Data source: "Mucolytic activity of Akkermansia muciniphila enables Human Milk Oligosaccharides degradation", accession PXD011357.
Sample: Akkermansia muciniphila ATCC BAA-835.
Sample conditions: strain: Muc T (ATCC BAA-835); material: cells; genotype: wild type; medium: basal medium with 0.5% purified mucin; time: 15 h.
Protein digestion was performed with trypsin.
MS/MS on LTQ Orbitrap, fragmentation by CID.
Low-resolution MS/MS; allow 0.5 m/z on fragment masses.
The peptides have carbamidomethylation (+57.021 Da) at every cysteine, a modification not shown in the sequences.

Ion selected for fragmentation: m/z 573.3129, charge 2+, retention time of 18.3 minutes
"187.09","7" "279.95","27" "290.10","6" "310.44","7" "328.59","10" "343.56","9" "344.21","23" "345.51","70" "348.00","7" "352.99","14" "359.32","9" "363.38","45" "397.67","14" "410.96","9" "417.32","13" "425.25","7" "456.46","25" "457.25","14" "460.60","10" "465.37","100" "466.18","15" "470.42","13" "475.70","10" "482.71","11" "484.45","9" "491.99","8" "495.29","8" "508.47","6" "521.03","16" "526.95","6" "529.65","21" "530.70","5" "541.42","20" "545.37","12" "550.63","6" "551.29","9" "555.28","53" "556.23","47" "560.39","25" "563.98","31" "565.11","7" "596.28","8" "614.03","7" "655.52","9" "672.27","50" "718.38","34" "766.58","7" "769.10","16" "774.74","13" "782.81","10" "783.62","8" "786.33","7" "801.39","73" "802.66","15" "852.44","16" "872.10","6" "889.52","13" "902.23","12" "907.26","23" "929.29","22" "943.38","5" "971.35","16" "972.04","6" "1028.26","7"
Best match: SEKEVLDAVR
Posterior probability: 0.99
Elemental formula: C48H84N14O18; Share of listed intensity explained: 32%; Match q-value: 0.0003; Protein match: Chaperone protein ClpB (clpB, B2UQD4); Neutral mass: 1144.611 Da; Order not fixed by the main ion series: V5-V9
Ion assignments:
465.37	y8++
801.39	y7+
555.28	b5-H2O+
672.27	y6+
563.98	precursor-H2O++
929.29	y8+
529.65	y9++
971.35	b9+
943.38	a9+